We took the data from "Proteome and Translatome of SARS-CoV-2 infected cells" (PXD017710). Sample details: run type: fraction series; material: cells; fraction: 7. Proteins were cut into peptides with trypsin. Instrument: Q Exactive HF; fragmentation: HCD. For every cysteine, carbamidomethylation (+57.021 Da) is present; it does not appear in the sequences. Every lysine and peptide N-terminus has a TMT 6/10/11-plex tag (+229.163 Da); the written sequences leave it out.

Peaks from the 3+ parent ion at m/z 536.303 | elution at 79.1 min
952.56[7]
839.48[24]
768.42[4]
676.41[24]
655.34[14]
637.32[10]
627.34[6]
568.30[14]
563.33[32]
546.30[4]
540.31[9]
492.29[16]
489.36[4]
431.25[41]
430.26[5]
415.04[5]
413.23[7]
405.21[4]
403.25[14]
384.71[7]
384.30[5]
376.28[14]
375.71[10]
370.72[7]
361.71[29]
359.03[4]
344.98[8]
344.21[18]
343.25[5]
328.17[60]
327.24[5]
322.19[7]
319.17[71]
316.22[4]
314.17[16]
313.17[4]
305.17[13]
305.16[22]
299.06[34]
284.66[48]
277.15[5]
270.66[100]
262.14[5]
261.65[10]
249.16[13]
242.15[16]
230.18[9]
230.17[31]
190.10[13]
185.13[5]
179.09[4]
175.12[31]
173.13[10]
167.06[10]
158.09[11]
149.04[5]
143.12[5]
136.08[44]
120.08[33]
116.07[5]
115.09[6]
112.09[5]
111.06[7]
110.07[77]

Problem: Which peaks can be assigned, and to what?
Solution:
- y1, 175.12
- y2, 322.19
- y4, 492.29
- y5, 563.33
- y6, 676.41
- y7, 839.48
- y8, 952.56
- b1, 344.21
- b2, 431.25
- b3, 568.30
- b3++, 284.66
- b4, 655.34
- b4++, 328.17
- b5, 768.42
- b5++, 384.71
- y1-NH3, 158.09
- y2-NH3, 305.16
- y5-NH3, 546.30
- b2-H2O, 413.23
- b4-H2O, 637.32
- b4-H2O++, 319.17
- b5-H2O++, 375.71
- a1, 316.22
- a2, 403.25
- a3, 540.31
- a4, 627.34
- int(LA), 185.13
- int(LAG), 242.15
- int(LY-CO), 249.16
- int(LY), 277.15
- int(YLAG), 405.21
- H immonium, 110.07
- R-NH3 immonium, 112.09
- F immonium, 120.08
- Y immonium, 136.08
- whole tag, 230.17

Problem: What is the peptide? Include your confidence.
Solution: NSHSLYLAGIFR [99%]

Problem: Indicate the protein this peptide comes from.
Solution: Coatomer subunit gamma-2 (COPG2, Q9UBF2), residues 821 to 832.

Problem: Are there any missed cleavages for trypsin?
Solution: Missed cleavages: none.

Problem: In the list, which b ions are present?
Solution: b1, b2, b3, b4 and b5.